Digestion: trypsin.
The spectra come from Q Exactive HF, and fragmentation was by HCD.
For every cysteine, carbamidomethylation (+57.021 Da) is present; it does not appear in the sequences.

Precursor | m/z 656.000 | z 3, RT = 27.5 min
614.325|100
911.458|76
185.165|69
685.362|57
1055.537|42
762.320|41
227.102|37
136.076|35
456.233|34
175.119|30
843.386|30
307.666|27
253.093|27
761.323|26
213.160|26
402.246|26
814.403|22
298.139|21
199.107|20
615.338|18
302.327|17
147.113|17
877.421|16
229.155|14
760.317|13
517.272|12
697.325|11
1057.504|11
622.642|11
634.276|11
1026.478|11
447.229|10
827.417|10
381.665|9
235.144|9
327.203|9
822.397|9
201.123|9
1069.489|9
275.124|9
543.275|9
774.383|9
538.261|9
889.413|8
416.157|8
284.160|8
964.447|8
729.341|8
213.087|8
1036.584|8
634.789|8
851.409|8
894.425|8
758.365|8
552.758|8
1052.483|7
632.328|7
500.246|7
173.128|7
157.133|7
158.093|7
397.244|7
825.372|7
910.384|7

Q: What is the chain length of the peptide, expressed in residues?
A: Residue count: 18.

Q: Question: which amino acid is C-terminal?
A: Arginine, symbol R.

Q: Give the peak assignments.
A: y1 +R 175.12; y3 +VQ 402.25; y4 +D 517.27; y5 +P 614.33; y5++ 307.67; y6 +A 685.36; y7 +E 814.40; y8 +P 911.46; y8++ 456.23; y9 +D 1026.48; y16++ 877.42; b2 +IV 213.16; b3 +N 327.20; b10 1055.54; y1-NH3 158.09; y4-NH3 500.25; y8-NH3 894.43; y8-H2O++ 447.23; a2 185.17; int. PE-CO 199.11; int. DP 213.09; int. PE 227.10; int. PEA 298.14

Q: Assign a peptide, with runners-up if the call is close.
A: IVNADKADLDPEAPDVQR
Certainty: almost certain, 99%
Other candidates: none in contention

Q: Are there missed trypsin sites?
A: 1 missed: after K6.

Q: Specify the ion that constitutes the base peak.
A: At m/z 614.325: y5, corresponding to the last 5 residues (PDVQR), charge 1+.

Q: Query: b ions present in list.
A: b2, b3 and b10.